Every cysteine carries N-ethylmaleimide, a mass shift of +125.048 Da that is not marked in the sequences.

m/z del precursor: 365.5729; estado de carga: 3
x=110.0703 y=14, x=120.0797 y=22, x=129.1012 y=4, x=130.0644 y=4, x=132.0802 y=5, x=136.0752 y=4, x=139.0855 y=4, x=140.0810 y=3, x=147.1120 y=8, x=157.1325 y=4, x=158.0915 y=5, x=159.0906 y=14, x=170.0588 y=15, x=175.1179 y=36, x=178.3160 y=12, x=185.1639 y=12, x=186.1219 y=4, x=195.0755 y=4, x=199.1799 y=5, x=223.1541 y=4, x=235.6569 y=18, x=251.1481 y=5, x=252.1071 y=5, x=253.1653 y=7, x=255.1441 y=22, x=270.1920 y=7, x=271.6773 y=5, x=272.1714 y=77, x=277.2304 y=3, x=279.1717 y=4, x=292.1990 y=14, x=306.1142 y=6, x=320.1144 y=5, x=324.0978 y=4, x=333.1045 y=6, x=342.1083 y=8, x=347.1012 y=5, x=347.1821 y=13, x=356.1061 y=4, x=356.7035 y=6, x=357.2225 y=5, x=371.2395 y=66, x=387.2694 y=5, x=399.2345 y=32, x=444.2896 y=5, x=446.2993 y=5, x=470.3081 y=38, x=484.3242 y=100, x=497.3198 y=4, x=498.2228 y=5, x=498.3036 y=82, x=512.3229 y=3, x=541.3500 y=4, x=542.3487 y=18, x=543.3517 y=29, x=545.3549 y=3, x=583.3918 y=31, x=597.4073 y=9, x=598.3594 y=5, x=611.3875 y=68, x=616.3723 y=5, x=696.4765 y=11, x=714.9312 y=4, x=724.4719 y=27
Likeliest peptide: LREVIIVPR (confident)
Elemental formula: C50H91N15O12
Precursor mass error: -0.3 ppm
Cleavages seen: 7 of 8
Peak identities: 158.09 is y1-17; 175.12 is y1; 186.12 is y3^2; 253.17 is b2-17; 255.14 is y2-17; 270.19 is b2; 272.17 is y2; 371.24 is y3; 399.23 is b3; 470.31 is a4; 484.32 is y4; 498.30 is b4; 583.39 is a5; 597.41 is y5; 611.39 is b5; 696.48 is y6; 724.47 is b6

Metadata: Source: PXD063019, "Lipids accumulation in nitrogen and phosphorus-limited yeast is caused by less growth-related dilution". Species in the dataset: Yarrowia lipolytica and Rhodotorula toruloides. Sample conditions: strain: IFO0880; material: cells; method: label-free data-dependent acquisition, Orbitrap Fusion Lumos. The protease here was trypsin. The experiment used HCD for fragmentation.